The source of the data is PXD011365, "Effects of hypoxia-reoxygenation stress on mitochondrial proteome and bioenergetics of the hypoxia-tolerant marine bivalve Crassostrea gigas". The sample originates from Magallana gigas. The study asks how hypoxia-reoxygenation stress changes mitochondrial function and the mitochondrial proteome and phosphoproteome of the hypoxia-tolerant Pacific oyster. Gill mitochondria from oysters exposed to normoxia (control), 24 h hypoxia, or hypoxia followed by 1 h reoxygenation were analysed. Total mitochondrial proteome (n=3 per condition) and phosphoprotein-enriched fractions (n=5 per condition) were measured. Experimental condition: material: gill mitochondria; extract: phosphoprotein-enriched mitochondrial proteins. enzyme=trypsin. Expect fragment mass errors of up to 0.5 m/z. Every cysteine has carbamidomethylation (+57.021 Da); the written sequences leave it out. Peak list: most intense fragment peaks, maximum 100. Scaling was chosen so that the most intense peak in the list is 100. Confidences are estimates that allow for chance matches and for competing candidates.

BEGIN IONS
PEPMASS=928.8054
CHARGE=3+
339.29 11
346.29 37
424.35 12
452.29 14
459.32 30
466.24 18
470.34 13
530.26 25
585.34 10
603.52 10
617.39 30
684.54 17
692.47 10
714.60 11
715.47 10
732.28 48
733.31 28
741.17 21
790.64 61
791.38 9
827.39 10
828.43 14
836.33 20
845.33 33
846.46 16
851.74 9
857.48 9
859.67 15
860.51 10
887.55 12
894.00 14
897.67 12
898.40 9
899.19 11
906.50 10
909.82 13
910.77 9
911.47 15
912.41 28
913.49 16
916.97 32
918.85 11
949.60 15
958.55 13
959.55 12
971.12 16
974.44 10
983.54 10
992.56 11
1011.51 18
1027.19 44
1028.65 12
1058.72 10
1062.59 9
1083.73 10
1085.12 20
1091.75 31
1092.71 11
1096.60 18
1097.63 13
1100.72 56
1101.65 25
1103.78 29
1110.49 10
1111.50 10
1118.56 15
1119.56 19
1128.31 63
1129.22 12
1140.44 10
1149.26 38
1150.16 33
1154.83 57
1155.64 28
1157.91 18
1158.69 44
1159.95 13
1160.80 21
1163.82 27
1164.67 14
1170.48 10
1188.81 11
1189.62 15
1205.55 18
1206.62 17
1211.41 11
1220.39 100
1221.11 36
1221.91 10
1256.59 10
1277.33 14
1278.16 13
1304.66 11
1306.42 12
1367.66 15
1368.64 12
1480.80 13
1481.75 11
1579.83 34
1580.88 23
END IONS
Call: ELNIDPTEVENLLVSCILDSAINGR (confidence 99%)
Modifications: only the fixed ones
Calculated monoisotopic mass: 2783.4011 Da
Mass error: -2.4 ppm
Explained intensity: 56%
Bond coverage: 17 of 24
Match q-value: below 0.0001
Precursor neutral mass: 2783.394 Da
Stretches of unproven order: E1-I4, P6-E8, N11-L12, G24-R25
Ion assignments: 1220.39 [b(22)++], 1128.31 [b(20)++], 790.64 [b(14)++], 1154.83 [b(21)-H2O++], 1100.72 [y(20)++], 732.28 [y(7)], 1027.19 [b(18)++], 1149.26 [y(21)-H2O++], 346.29 [y(3)], 1579.83 [b(14)], 845.33 [y(8)], 1091.75 [y(20)-H2O++], 459.32 [y(4)], 617.39 [y(6)], 912.41 [b(8)], 733.31 [y(7) M+1], 1163.82 [b(21)++], 530.26 [y(5)], 1580.88 [b(14) M+1], 741.17 [b(13)++], 1205.55 [y(11)], 1011.51 [b(9)], 1206.62 [y(11) M+1], 684.54 [b(12)++], 846.46 [y(8) M+1], 913.49 [b(8) M+1], 1367.66 [b(12)], 1118.56 [y(10)], 828.43 [y(8)-NH3], 1277.33 [b(23)++], 452.29 [b(4)-H2O], 1480.80 [b(13)], 958.55 [y(9)], 470.34 [b(4)], 887.55 [y(16)++], 1368.64 [b(12) M+1], 1304.66 [y(12)], 1481.75 [b(13) M+1], 827.39 [y(8)-H2O], 585.34 [b(5)], 603.52 [y(11)++], 1140.44 [b(10)]